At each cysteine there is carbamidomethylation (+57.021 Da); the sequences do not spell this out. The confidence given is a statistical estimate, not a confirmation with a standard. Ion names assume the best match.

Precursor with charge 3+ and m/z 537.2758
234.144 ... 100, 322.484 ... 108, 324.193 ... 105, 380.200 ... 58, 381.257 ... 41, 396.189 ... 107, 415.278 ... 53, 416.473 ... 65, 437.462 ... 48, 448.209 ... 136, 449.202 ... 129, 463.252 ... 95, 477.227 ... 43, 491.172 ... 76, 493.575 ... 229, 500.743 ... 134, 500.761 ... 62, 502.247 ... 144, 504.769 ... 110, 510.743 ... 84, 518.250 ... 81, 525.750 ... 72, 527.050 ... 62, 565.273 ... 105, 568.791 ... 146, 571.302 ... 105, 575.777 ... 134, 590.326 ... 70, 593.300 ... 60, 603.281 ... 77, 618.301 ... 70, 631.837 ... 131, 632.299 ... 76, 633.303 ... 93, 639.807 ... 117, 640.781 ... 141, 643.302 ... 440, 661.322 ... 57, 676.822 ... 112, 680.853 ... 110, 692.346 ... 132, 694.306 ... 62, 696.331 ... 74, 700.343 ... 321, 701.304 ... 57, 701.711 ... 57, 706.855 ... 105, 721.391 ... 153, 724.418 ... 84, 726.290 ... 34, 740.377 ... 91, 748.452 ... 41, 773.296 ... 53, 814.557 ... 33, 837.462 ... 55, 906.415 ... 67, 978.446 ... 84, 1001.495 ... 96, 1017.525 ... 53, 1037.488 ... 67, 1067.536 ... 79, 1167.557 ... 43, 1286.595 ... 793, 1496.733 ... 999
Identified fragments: 234.144 y2; 593.300 y5; 721.391 y6; 1286.595 y11; 700.343 y12(2+); 1496.733 y13; 1017.525 b9; 661.322 PLGTEY internal
Rank 1: LPLGTEYDKMIDSK (very high, 99%)
Modified residues: none
Monoisotopic mass: 1608.8069 Da
Mass error: -0.8 ppm
Explained intensity: 32%
Bond coverage: 6 of 13
Stretches of unproven order: G4-D8, M10-D12, S13-K14

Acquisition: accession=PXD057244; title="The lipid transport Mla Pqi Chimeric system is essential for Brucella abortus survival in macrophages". The sample comes from Brucella abortus. Experimental condition: material: cell lysate; extract: Strep-tag affinity pull-down of MpcA (MagStrep XT beads). enzyme=trypsin. Acquisition instrument: timsTOF Pro.